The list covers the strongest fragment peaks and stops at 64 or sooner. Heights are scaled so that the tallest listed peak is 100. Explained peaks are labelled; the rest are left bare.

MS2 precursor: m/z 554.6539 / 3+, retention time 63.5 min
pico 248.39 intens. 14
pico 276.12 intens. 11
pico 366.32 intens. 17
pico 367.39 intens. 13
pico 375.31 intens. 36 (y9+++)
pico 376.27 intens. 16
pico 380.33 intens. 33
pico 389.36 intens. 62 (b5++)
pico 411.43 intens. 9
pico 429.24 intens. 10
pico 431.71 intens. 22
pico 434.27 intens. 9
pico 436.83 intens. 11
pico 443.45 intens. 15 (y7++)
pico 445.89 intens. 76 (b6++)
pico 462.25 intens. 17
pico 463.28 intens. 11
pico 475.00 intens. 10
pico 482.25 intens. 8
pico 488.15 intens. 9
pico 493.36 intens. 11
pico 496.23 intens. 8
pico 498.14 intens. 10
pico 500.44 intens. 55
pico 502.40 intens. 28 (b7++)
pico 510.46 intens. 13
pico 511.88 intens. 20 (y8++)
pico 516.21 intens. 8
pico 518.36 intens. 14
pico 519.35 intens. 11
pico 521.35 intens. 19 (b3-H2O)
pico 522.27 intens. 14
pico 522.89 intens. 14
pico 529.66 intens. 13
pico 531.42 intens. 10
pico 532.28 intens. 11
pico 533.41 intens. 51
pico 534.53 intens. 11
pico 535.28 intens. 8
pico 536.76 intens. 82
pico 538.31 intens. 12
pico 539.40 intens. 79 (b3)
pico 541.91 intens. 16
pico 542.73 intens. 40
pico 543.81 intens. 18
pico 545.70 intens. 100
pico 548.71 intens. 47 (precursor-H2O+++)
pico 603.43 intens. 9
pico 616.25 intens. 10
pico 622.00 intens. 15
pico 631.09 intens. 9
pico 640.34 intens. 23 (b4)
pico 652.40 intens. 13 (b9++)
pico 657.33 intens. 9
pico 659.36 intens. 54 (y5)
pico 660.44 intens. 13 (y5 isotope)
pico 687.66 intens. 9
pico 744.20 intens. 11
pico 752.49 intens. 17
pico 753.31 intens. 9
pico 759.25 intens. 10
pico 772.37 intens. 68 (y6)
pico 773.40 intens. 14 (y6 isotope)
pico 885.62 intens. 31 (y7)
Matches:
  [TMT6plex]-HTATHLLNWALR - 99%
Elemental formula: C73[13C]4H121N22[15N]O18; Matched intensity: 41%; Bonds covered: 6 of 11; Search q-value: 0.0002; Protein: Alanine--tRNA ligase, mitochondrial (AARS2, Q5JTZ9); Residues: 632-643; Organism: Homo sapiens; Residues whose order the peaks leave open: H1-A3, N8-W9, A10-R12

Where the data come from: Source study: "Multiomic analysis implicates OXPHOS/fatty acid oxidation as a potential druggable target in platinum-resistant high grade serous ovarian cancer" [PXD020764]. The sample was obtained from Homo sapiens. Conditions of this sample: material: cells; health: high grade serous ovarian cancer; extract: acetyl-lysine peptide enrichment (acetylome); multiplexed conditions: cell line pairs (platinum-sensitive and resistant), carboplatin 8 h, 24 h or vehicle, plus bridge channel. Enzyme: trypsin. Fragment spectra were generated by CID and measured on Orbitrap Fusion. Fragments were measured at unit resolution, so match them within 0.5 m/z.